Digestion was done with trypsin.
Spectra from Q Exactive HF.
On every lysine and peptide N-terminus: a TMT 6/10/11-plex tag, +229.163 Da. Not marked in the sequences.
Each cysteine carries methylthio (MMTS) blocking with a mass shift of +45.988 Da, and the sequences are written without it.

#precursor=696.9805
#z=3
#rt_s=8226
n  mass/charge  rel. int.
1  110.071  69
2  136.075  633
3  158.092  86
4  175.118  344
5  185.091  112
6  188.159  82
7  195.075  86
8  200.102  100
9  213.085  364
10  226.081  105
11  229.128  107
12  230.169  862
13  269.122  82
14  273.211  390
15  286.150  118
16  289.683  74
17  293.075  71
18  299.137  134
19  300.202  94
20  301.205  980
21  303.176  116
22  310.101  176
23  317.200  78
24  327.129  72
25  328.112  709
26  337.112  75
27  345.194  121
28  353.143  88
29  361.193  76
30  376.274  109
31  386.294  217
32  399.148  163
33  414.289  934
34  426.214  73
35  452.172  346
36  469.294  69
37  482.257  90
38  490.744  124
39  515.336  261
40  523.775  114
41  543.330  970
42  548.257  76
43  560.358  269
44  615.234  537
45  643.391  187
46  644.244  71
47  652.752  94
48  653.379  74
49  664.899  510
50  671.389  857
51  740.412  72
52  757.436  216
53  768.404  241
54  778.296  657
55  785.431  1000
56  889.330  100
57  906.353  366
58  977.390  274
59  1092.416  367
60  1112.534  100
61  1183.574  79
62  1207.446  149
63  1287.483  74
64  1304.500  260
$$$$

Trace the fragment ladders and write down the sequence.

The 3+ precursor ion, m/z 696.9805, has neutral mass 2087.920 Da.

y series | from C-terminus | start H2O + H+ (19.018):
y1 175.118: +156.100 = R
y2 303.176: +128.058 = Q
y3 452.172: +148.996 = C(+45.99)
y4 615.234: +163.062 = Y
y5 778.296: +163.062 = Y
y6 906.353: +128.057 = Q
y7 977.390: +71.037 = A
y8 1092.416: +115.026 = D
y9 1207.446: +115.030 = D
y10 1304.500: +97.054 = P
Whole peptide (MH+) minus the last y ion: 784.43 = residues not identified by this step

b-ion ladder, read starting at the N-terminus, from a single proton (1.007):
b1 301.205: +300.198 = A with the terminal +229.16
b2 414.289: +113.084 = L/I
b3 543.330: +129.041 = E
b4 671.389: +128.059 = Q
b5 785.431: +114.042 = N
b? 1112.534: +327.103 = residues not identified by this step
b? 1183.574: +71.040 = A

The peptide in the match is ALEQNPDDAQYYCQR, at 2087.924 Da by calculation. These steps cannot tell L from I.

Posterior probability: 99%
Peak annotations: 136.075 -> imm(Y), 158.092 -> y1-NH3, 175.118 -> y1, 185.091 -> internal PD-CO, 200.102 -> internal AQ, 213.085 -> internal PD, 230.169 -> whole tag, 273.211 -> a1, 286.150 -> y2-NH3, 301.205 -> b1, 303.176 -> y2, 327.129 -> internal NPD, 328.112 -> internal PDD, 386.294 -> a2, 399.148 -> internal PDDA, 414.289 -> b2, 452.172 -> y3, 515.336 -> a3, 543.330 -> b3, 615.234 -> y4, 643.391 -> a4, 644.244 -> y10-NH3 2+, 652.752 -> y10 2+, 653.379 -> b4-H2O, 671.389 -> b4, 757.436 -> a5, 768.404 -> b5-NH3, 778.296 -> y5, 785.431 -> b5, 889.330 -> y6-NH3, 906.353 -> y6, 977.390 -> y7, 1092.416 -> y8, 1112.534 -> b8, 1183.574 -> b9, 1207.446 -> y9, 1304.500 -> y10